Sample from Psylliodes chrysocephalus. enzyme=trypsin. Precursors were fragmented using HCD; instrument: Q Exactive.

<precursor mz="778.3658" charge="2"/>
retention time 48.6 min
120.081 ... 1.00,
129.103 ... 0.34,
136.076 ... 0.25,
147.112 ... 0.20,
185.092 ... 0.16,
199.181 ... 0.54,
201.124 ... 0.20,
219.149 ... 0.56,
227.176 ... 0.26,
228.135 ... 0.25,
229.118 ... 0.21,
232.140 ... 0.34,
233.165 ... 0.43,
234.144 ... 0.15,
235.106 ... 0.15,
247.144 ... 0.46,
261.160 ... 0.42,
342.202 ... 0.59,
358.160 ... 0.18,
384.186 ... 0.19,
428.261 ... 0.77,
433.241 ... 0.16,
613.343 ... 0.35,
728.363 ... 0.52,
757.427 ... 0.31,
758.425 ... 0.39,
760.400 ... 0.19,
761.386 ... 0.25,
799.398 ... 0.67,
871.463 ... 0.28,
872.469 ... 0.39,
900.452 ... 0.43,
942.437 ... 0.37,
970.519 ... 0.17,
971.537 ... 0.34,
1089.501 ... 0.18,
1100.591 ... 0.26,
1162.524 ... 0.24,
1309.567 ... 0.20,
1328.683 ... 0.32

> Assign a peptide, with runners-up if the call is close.
VFFDM[Oxidation]TADGQPVGR (0.99)

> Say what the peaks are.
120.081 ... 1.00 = Imm-F,
129.103 ... 0.34 = ?,
136.076 ... 0.25 = ?,
147.112 ... 0.20 = ?,
185.092 ... 0.16 = ?,
199.181 ... 0.54 = ?,
201.124 ... 0.20 = ?,
219.149 ... 0.56 = a2,
227.176 ... 0.26 = ?,
228.135 ... 0.25 = ?,
229.118 ... 0.21 = ?,
232.140 ... 0.34 = y2,
233.165 ... 0.43 = ?,
234.144 ... 0.15 = ?,
235.106 ... 0.15 = ?,
247.144 ... 0.46 = b2,
261.160 ... 0.42 = ?,
342.202 ... 0.59 = ?,
358.160 ... 0.18 = ?,
384.186 ... 0.19 = ?,
428.261 ... 0.77 = y4,
433.241 ... 0.16 = ?,
613.343 ... 0.35 = y6,
728.363 ... 0.52 = y7,
757.427 ... 0.31 = ?,
758.425 ... 0.39 = ?,
760.400 ... 0.19 = ?,
761.386 ... 0.25 = ?,
799.398 ... 0.67 = y8,
871.463 ... 0.28 = ?,
872.469 ... 0.39 = ?,
900.452 ... 0.43 = y9,
942.437 ... 0.37 = ?,
970.519 ... 0.17 = ?,
971.537 ... 0.34 = ?,
1089.501 ... 0.18 = ?,
1100.591 ... 0.26 = ?,
1162.524 ... 0.24 = y11,
1309.567 ... 0.20 = y12,
1328.683 ... 0.32 = ?

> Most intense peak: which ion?
m/z 120.081 = Imm-F; the immonium ion of phenylalanine.